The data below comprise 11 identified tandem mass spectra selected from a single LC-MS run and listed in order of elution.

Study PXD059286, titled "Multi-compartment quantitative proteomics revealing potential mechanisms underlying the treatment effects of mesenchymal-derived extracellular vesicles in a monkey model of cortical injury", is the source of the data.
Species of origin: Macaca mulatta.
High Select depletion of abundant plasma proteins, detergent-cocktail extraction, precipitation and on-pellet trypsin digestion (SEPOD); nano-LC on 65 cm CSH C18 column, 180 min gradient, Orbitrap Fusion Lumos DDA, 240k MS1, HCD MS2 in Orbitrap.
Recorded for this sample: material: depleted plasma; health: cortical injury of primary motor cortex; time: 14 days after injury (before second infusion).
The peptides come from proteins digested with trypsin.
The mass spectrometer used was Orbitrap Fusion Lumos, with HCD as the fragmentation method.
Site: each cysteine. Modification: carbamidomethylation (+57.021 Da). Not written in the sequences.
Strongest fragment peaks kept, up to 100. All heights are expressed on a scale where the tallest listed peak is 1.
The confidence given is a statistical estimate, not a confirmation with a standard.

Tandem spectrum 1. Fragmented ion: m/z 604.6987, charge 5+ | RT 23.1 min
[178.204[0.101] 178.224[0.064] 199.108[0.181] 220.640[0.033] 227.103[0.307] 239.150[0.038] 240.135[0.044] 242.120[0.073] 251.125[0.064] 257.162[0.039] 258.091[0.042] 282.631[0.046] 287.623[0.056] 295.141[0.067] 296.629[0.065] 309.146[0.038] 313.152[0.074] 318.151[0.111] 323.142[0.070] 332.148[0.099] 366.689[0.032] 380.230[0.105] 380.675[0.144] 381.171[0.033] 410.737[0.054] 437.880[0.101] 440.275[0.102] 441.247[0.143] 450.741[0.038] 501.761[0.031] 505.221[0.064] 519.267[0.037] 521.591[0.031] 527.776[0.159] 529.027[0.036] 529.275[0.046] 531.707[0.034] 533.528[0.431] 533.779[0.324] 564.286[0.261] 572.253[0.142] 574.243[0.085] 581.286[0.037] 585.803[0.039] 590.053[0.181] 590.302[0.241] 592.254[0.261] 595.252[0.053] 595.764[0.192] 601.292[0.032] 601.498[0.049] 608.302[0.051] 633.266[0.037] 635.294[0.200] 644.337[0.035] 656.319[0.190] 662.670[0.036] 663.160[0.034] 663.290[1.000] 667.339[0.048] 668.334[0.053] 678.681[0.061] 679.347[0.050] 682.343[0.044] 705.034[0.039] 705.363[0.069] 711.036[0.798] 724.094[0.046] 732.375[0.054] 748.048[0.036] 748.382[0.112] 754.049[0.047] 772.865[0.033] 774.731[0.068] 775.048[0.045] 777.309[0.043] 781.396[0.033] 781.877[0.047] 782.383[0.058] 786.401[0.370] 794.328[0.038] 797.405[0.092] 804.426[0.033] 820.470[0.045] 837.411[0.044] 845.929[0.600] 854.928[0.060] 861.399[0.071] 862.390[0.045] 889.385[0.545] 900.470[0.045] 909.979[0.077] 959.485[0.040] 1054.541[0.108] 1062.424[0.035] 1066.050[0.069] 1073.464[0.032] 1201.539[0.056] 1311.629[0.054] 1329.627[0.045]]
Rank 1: SRTCSAPEPSQKPPGKPCPGPAYEHRK
Probability correct: 99%
Molecular formula: C128H203N41O40S2 | Error: +0.6 ppm | Intensity explained: 67%
Interpreted peaks: [(199.108, "internal-PE-CO"), (220.640, "y3 2+"), (227.103, "internal-PE"), (257.162, "internal-QK"), (258.091, "internal-PC"), (287.623, "b5-H2O 2+"), (295.141, "internal-PSQ-H2O"), (296.629, "b5 2+"), (313.152, "internal-PSQ"), (323.142, "b6-H2O 2+"), (332.148, "b6 2+"), (366.689, "y5 2+"), (380.230, "internal-KPPG"), (380.675, "b7 2+"), (437.880, "y11 3+"), (440.275, "y3"), (441.247, "internal-PSQK"), (450.741, "y7 2+"), (505.221, "b4"), (519.267, "y9-NH3 2+"), (527.776, "y9 2+"), (564.286, "y15 3+"), (574.243, "b5-H2O"), (592.254, "b5"), (601.292, "p-NH3 5+"), (601.498, "p-NH3 5+ isotope"), (635.294, "a6"), (656.319, "y11 2+"), (663.290, "b6"), (667.339, "internal-PEPSQK"), (678.681, "y18 3+"), (711.036, "y19 3+"), (732.375, "y5"), (754.049, "y20 3+"), (781.877, "b15-H2O 2+"), (782.383, "b15-H2O 2+ isotope"), (786.401, "y21 3+"), (797.405, "y14 2+"), (837.411, "y15-NH3 2+"), (845.929, "y15 2+"), (854.928, "b16 2+"), (889.385, "b8"), (900.470, "y7"), (909.979, "y16 2+"), (1054.541, "y9"), (1066.050, "y19 2+"), (1073.464, "b10"), (1201.539, "b11"), (1311.629, "y11"), (1329.627, "b12")]

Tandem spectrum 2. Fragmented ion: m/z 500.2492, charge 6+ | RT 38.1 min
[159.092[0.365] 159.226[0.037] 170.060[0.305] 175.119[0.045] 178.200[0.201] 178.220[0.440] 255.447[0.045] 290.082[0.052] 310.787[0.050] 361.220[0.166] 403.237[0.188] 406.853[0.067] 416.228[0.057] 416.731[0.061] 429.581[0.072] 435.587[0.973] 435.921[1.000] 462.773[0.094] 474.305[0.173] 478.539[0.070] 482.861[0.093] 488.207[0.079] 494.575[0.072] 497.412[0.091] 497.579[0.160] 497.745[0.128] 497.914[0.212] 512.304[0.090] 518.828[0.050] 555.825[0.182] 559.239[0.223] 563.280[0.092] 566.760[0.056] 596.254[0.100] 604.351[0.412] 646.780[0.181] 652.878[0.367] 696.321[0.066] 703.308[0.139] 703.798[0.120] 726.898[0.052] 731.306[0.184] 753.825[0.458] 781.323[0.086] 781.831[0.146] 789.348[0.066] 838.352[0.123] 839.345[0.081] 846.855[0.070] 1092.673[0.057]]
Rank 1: WTGRPTCRDTSCVDPPSVKNAHIVSR
Probability correct: 90%
Molecular formula: C125H202N42O40S2 | Error: +0.3 ppm | Intensity explained: 58%
Interpreted peaks: [(159.092, "immonium W"), (175.119, "y1"), (361.220, "y3"), (403.237, "y11 3+"), (435.587, "y12 3+"), (435.921, "y12 3+ isotope"), (462.773, "y8 2+"), (474.305, "y4"), (497.412, "p-NH3 6+"), (497.579, "p-NH3 6+ isotope"), (497.745, "p-NH3 6+ 2nd isotope"), (497.914, "p-NH3 6+ 3rd isotope"), (512.304, "y9 2+"), (555.825, "y10 2+"), (604.351, "y11 2+"), (652.878, "y12 2+"), (731.306, "b12-NH3 2+"), (789.348, "b13 2+"), (838.352, "b14-NH3 2+")]

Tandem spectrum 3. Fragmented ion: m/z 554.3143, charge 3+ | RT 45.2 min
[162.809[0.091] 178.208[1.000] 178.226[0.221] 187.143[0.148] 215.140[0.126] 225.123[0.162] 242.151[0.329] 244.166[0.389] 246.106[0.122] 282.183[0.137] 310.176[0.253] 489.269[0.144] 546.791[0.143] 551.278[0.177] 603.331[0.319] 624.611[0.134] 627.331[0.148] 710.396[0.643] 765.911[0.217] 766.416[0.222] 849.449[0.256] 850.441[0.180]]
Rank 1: IQTLLDKYNAEKPK
Probability correct: 90%
Molecular formula: C75H125N19O23 | Error: +0.9 ppm | Intensity explained: 53%
Interpreted peaks: [(187.143, "internal-TL-CO"), (215.140, "internal-TL"), (225.123, "b2-NH3"), (242.151, "b2"), (244.166, "y2"), (546.791, "y9 2+"), (603.331, "y10 2+"), (710.396, "y12 2+"), (765.911, "y13-NH3 2+"), (766.416, "y13-NH3 2+ isotope"), (849.449, "y7")]

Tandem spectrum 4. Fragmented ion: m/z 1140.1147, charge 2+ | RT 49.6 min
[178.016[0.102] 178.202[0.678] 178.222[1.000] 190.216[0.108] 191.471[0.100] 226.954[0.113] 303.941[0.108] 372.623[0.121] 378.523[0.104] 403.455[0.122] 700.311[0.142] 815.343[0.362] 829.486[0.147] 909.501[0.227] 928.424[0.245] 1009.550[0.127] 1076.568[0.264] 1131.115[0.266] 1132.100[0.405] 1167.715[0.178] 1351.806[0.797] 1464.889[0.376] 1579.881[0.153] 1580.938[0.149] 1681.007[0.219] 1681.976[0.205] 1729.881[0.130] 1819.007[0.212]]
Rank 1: CTVTHTDLPSPLKQTISRPK
Probability correct: 90%
Molecular formula: C98H167N29O31S | Error: +2.0 ppm | Intensity explained: 38%
Interpreted peaks: [(700.311, "b6"), (815.343, "b7"), (829.486, "y7"), (909.501, "y16 2+"), (928.424, "b8"), (1131.115, "p-H2O 2+"), (1167.715, "y10"), (1351.806, "y12"), (1464.889, "y13")]

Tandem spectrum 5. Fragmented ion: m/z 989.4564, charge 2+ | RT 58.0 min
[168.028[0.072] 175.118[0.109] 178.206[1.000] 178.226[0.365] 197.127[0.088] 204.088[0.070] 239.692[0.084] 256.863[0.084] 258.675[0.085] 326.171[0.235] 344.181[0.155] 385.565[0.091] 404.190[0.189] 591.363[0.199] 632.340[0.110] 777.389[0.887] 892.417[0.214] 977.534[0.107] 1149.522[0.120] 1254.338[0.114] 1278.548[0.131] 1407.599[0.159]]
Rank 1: ITEVQEEQEDPYLNDR
Probability correct: 99%
Molecular formula: C83H128N22O34 | Error: +1.0 ppm | Intensity explained: 49%
Interpreted peaks: [(175.118, "y1"), (197.127, "b2-H2O"), (326.171, "b3-H2O"), (344.181, "b3"), (404.190, "y3"), (777.389, "y6"), (892.417, "y7"), (1149.522, "y9"), (1278.548, "y10"), (1407.599, "y11")]

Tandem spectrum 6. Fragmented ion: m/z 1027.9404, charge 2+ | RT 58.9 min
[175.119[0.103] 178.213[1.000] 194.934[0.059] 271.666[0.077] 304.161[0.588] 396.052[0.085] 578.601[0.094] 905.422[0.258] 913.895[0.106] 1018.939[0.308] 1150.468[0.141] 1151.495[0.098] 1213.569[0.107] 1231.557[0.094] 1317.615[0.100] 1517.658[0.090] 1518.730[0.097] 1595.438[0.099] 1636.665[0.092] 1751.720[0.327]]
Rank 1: MPYECGPSLDVCARDER
Probability correct: 90%
Molecular formula: C83H131N25O30S3 | Error: +0.3 ppm | Intensity explained: 54%
Interpreted peaks: [(175.119, "y1"), (304.161, "y2"), (905.422, "y7"), (913.895, "y15 2+"), (1018.939, "p-H2O 2+"), (1150.468, "b10"), (1317.615, "y11"), (1517.658, "y13-NH3"), (1636.665, "b14"), (1751.720, "b15")]

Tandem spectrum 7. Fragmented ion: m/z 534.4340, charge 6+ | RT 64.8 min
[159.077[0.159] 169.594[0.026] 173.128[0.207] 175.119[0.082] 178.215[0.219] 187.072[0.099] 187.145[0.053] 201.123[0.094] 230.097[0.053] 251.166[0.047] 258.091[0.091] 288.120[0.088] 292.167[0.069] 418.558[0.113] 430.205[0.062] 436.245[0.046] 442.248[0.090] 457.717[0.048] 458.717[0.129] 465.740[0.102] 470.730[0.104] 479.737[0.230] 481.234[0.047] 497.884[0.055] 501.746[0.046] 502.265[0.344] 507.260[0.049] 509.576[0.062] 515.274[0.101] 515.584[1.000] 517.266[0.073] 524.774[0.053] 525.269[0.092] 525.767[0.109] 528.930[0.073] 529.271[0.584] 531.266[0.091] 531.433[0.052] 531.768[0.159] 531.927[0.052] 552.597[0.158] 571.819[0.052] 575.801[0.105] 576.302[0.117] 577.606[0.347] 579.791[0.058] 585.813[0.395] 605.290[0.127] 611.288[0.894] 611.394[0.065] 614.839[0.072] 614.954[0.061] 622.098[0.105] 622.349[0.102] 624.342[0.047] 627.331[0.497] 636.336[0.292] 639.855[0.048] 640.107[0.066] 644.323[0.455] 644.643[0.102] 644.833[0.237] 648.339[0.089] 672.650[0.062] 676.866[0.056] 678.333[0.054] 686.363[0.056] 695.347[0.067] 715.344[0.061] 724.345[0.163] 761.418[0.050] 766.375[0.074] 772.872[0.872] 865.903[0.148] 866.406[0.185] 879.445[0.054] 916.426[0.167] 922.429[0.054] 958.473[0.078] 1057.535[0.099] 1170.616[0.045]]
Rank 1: YKAEEHTVVLTVTGEPCHFPFQYHRR
Probability correct: 99%
Molecular formula: C145H213N41O40S | Error: -0.3 ppm | Intensity explained: 68%
Interpreted peaks: [(159.077, "internal-TG"), (173.128, "internal-TV-CO"), (175.119, "y1"), (187.072, "internal-GE"), (201.123, "internal-TV"), (230.097, "internal-PC-CO"), (258.091, "internal-PC"), (288.120, "internal-TGE"), (292.167, "b2"), (430.205, "b7 2+"), (470.730, "b8-H2O 2+"), (479.737, "b8 2+"), (502.265, "y7 2+"), (507.260, "y25 6+"), (515.584, "y11 3+"), (529.271, "b9 2+"), (531.433, "p-H2O 6+"), (575.801, "y8 2+"), (576.302, "y8 2+ isotope"), (577.606, "y13 3+"), (585.813, "b10 2+"), (611.288, "y14 3+"), (627.331, "b11-H2O 2+"), (636.336, "b11 2+"), (644.323, "y9 2+"), (676.866, "b12-H2O 2+"), (724.345, "y10 2+"), (772.872, "y11 2+"), (865.903, "y13 2+"), (866.406, "y13 2+ isotope"), (916.426, "y14 2+"), (958.473, "b8"), (1057.535, "b9"), (1170.616, "b10")]

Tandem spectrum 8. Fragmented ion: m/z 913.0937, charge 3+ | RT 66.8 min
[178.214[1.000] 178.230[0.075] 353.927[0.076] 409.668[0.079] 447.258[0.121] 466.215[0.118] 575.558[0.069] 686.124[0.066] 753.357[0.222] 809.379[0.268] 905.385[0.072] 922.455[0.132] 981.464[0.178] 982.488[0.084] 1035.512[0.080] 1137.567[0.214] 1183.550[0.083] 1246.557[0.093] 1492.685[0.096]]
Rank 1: HHQGPM[Oxidation]NLLSDPEQGVEVTGQYER
Probability correct: 90%
Molecular formula: C115H177N35O41S | Error: +1.1 ppm | Intensity explained: 29%
Interpreted peaks: [(409.668, "b7 2+"), (466.215, "b8 2+"), (753.357, "y6"), (981.464, "y8"), (1137.567, "y10"), (1246.557, "b11")]

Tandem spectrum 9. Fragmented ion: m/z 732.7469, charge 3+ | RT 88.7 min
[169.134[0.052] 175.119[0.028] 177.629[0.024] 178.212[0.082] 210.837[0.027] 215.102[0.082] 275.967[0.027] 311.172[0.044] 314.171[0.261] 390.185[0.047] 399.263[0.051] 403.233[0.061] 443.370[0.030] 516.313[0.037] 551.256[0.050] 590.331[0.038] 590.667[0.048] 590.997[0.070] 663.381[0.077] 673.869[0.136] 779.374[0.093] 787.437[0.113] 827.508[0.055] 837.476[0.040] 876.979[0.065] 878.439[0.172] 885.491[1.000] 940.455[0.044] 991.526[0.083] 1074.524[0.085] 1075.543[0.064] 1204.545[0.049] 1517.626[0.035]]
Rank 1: VDVIPVNLPGEHGQRLPISR
Probability correct: 90%
Molecular formula: C97H162N30O28 | Error: +0.6 ppm | Intensity explained: 55%
Interpreted peaks: [(175.119, "y1"), (215.102, "b2"), (311.172, "internal-PVN"), (314.171, "b3"), (673.869, "y12 2+"), (787.437, "y14 2+"), (876.979, "y16-NH3 2+"), (885.491, "y16 2+")]

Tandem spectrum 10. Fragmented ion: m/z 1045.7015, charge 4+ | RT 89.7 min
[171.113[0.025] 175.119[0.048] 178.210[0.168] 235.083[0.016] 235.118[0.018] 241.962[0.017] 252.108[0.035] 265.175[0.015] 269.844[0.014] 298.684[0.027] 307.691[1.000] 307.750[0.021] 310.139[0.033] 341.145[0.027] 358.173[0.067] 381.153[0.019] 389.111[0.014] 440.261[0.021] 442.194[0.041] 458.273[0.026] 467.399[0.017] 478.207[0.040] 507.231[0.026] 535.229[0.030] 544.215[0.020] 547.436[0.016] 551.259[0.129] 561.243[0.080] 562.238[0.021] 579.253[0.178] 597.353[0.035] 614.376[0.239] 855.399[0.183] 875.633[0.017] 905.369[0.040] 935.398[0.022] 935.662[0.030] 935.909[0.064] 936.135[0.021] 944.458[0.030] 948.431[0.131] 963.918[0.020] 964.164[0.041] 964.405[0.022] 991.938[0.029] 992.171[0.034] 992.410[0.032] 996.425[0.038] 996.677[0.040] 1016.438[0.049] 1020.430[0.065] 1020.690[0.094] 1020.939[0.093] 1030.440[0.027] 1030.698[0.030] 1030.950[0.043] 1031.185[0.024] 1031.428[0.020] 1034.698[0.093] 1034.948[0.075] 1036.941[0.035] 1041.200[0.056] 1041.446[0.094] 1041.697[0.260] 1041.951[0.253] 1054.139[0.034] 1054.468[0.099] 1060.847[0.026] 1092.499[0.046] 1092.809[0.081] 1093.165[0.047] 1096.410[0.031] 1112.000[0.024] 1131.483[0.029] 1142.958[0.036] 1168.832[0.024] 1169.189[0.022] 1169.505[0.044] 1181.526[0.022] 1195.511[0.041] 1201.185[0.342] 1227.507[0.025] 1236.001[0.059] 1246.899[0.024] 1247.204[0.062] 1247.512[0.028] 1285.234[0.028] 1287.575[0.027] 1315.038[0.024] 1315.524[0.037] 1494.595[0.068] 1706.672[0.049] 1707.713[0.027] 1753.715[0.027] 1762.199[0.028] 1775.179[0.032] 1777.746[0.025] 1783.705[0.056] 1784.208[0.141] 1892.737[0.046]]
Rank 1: TPENHPNDDLTMNYCRNPDADTGPWCFTMDPSVRR
Probability correct: 90%
Molecular formula: C174H259N53O60S4 | Error: +1.0 ppm | Intensity explained: 64%
Interpreted peaks: [(171.113, "a2"), (175.119, "y1"), (235.118, "internal-HP"), (252.108, "internal-NH"), (298.684, "y5-H2O 2+"), (307.691, "y5 2+"), (310.139, "b3-H2O"), (341.145, "internal-PEN"), (381.153, "internal-ENH"), (440.261, "internal-PSVR"), (442.194, "b4"), (478.207, "internal-PENH"), (551.259, "a5"), (561.243, "b5-H2O"), (579.253, "b5"), (597.353, "y5-NH3"), (614.376, "y5"), (855.399, "y14 2+"), (905.369, "b8"), (944.458, "y8-NH3"), (948.431, "y16 2+"), (963.918, "y32 4+"), (964.164, "y32 4+ isotope"), (1016.438, "y25 3+"), (1036.941, "b17 2+"), (1041.200, "p-H2O 4+"), (1041.446, "p-NH3 4+"), (1041.697, "p-NH3 4+ isotope"), (1041.951, "p-NH3 4+ 2nd isotope"), (1054.139, "y26 3+"), (1054.468, "y18 2+"), (1142.958, "b19 2+"), (1168.832, "y29 3+"), (1201.185, "y30 3+"), (1236.001, "b21 2+"), (1315.038, "b23 2+"), (1775.179, "b30-NH3 2+"), (1783.705, "b30 2+"), (1784.208, "b30 2+ isotope")]

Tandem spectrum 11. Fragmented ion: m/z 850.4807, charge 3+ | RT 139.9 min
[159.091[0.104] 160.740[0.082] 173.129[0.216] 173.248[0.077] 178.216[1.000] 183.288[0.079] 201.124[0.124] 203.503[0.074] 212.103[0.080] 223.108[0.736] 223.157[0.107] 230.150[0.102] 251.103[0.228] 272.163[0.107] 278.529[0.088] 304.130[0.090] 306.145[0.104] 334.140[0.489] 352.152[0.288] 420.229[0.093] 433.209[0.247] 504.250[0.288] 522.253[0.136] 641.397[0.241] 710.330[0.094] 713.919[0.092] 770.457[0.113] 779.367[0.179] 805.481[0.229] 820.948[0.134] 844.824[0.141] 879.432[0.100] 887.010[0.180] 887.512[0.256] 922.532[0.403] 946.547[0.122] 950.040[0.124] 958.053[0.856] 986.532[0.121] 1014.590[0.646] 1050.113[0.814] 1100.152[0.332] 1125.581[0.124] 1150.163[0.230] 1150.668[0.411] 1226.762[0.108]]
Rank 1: SYTVAIAAYALAQMGRLKGPLLNK
Probability correct: 90%
Molecular formula: C116H193N31O31S | Error: +0.1 ppm | Intensity explained: 65%
Interpreted peaks: [(173.129, "internal-TV-CO"), (201.124, "internal-TV"), (223.108, "a2"), (251.103, "b2"), (306.145, "internal-AAY"), (334.140, "b3-H2O"), (352.152, "b3"), (433.209, "b4-H2O"), (504.250, "b5-H2O"), (522.253, "b5"), (641.397, "y6"), (805.481, "y15 2+"), (887.010, "y16 2+"), (887.512, "y16 2+ isotope"), (922.532, "y17 2+"), (958.053, "y18 2+"), (1014.590, "y19 2+"), (1050.113, "y20 2+"), (1150.163, "y22 2+"), (1150.668, "y22 2+ isotope")]